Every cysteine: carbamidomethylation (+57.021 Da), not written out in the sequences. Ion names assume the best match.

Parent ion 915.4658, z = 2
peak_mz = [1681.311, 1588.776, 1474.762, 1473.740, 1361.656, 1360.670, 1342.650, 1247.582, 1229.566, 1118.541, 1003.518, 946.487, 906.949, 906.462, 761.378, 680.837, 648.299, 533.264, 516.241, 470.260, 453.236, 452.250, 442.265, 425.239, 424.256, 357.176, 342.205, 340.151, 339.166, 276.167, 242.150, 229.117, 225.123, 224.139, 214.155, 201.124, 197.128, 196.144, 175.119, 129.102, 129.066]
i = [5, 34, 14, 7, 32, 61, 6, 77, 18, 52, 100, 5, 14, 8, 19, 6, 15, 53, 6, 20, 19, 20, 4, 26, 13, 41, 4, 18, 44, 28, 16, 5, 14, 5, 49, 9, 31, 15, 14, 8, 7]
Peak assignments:
y1	175.119
y2	276.167
y4	533.264
y5	648.299
y6	761.378
y8	946.487
y9	1003.518
y10	1118.541
y11	1247.582
y12	1360.670
y12^2	680.837
y13	1473.740
y14	1588.776
b2	242.150
b3	357.176
b4	470.260
y4-17	516.241
y11-18	1229.566
y12-18	1342.650
b2-18	224.139
b2-17	225.123
b3-18	339.166
b3-17	340.151
b4-18	452.250
b4-17	453.236
a2	214.155
a4	442.265
p-18^2	906.462
p-17^2	906.949
ID-28 internal	201.124
ID internal	229.117
IDI internal	342.205
Proposed peptide: QIDIIEDGGKIDQETR
Probability correct: 99%
Mods: none | Elemental formula: C76H128N22O30 | Calculated monoisotopic mass: 1828.9167 Da | Share of listed intensity explained: 84% | Cleavages seen: 12 of 15 | Protein: Aspartyl/glutamyl-tRNA(Asn/Gln) amidotransferase subunit B (gatB, A0A1I7N123) | Protein positions: 252-267 | Observed mass: 1828.917 Da | Residues the ladder does not order: Q1-I2, G9-K10, Q13-E14

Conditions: Derived from Hyphomicrobium sp. MC8b. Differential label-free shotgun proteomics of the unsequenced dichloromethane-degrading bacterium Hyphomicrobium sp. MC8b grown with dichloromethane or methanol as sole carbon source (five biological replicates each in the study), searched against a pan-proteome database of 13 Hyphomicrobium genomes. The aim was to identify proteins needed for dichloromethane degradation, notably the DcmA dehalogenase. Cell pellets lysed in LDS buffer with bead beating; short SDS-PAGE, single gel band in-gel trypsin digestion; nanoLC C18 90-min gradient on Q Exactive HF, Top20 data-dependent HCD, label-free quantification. The sample: strain: MC8b; material: cells; medium: mineral minimal medium; time: exponential phase; genome: PRJEB40967. The digesting enzyme was trypsin. Instrument of acquisition: Q Exactive HF.